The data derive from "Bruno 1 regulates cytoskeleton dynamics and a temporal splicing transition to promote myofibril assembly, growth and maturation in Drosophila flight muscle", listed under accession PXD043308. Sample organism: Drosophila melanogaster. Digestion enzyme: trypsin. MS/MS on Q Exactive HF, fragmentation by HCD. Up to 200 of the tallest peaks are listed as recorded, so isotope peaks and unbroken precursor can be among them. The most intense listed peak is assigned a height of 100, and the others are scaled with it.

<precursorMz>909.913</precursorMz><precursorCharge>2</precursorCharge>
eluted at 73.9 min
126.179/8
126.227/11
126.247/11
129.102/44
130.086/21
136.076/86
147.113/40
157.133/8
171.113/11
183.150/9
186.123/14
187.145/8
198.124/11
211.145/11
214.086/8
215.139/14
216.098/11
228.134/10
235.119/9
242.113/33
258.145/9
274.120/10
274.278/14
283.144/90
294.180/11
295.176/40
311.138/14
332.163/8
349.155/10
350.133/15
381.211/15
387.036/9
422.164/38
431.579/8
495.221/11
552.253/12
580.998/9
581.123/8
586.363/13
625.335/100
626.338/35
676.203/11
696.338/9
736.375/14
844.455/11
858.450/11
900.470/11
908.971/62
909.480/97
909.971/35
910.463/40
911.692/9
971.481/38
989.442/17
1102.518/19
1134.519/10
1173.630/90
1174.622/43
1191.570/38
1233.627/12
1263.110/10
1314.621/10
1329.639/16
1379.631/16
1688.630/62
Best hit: FYEGMGYAFQPFSFK [99%]
Monoisotopic mass: 1817.8123 Da
Intensity explained: 40%
Backbone bonds with an ion: 9 of 14
Source protein: V-type proton ATPase subunit a (Vha100-2, Q9VE75)
Location: 811-825
Residues whose order the peaks leave open: F1-Y2, G4-M5, G6-Y7, F9-Q10, P11-F12
Annotation:
m/z 147.113: y1
m/z 294.180: y2
m/z 381.211: y3
m/z 625.335: y5
m/z 900.470: y7
m/z 971.481: y8
m/z 1191.570: y10
m/z 1379.631: y12
m/z 311.138: b2
m/z 129.102: y1-H2O
m/z 130.086: y1-NH3
m/z 736.375: y6-NH3
m/z 422.164: b3-H2O
m/z 283.144: a2
m/z 350.133: int YEG
m/z 136.076: immonium Y
m/z 626.338: y5 isotope